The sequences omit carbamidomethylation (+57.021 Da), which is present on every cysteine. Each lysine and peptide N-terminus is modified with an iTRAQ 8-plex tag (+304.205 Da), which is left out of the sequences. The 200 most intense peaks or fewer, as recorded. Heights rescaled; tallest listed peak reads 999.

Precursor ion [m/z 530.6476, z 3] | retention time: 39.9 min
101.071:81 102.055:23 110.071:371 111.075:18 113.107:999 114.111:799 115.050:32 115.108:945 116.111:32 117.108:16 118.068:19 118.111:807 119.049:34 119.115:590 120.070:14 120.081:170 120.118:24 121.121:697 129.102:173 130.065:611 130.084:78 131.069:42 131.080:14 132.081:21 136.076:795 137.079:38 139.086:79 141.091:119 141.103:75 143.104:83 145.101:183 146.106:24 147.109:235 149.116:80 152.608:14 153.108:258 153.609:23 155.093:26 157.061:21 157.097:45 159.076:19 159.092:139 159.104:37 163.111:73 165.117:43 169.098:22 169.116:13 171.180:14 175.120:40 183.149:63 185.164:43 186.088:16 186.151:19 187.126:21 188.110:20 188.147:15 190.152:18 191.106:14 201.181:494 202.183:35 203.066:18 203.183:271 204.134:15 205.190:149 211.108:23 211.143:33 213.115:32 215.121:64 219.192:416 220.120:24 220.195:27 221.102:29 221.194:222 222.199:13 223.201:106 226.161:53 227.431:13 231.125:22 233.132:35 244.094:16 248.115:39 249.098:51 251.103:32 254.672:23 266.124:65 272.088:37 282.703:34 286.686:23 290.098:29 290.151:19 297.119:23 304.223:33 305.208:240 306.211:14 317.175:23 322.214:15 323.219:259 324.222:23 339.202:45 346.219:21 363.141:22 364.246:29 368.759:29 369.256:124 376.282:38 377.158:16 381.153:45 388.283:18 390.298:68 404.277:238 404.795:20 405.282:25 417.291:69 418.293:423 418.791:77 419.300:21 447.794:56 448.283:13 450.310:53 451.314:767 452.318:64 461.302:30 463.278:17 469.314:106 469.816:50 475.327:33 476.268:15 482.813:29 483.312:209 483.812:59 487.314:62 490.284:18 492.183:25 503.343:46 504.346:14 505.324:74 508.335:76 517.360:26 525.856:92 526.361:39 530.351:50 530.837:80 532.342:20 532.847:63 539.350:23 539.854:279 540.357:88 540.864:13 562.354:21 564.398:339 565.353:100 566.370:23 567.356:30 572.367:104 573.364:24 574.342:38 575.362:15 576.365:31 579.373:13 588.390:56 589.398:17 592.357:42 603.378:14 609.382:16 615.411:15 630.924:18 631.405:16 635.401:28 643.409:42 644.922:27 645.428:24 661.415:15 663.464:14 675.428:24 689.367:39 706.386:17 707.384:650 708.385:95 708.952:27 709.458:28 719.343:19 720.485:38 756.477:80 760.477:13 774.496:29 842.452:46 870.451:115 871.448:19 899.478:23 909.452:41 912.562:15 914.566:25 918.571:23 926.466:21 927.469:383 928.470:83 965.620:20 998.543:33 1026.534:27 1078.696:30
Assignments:
113.107 → reporter
115.108 → reporter
118.111 → reporter
114.111 → reporter
136.076 → imm(Y)
451.314 → y1
121.121 → reporter
707.384 → b4
119.115 → reporter
418.293 → b1
927.469 → b6
564.398 → y2
305.208 → tag ion
870.451 → b5
708.385 → b4 isotope
928.470 → b6 isotope
505.324 → b2
390.298 → a1
452.318 → y1 isotope
487.314 → b2-H2O
226.161 → y1^2
842.452 → a5
592.357 → b3
909.452 → b6-H2O
689.367 → b4-H2O
720.485 → y4
137.079 → imm(Y) isotope
574.342 → b3-H2O
272.088 → internal SSD-H2O
282.703 → y2^2
998.543 → a7
116.111 → reporter
290.098 → internal SSD
1026.534 → b7
120.118 → reporter
899.478 → a6
871.448 → b5 isotope
117.108 → reporter
663.464 → y3
306.211 → tag ion isotope
Suggested sequence: LSSDYGVLK (confidence 99%)
Modifications: only the fixed ones
Elemental formula: C58[13C]14H120N16[15N]2O21
Precursor mass error: -4.8 ppm
Matched intensity: 50%
Measured neutral mass: 1588.921 Da

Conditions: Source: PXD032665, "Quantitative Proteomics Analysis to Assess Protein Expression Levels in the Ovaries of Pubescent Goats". Sample organism: Capra hircus. Sample conditions: strain: Anhui white goat; material: ovary; itraq mix: prepubertal and pubertal ovaries. The proteins were cleaved with trypsin. What were the spectra measured on? Q Exactive HF.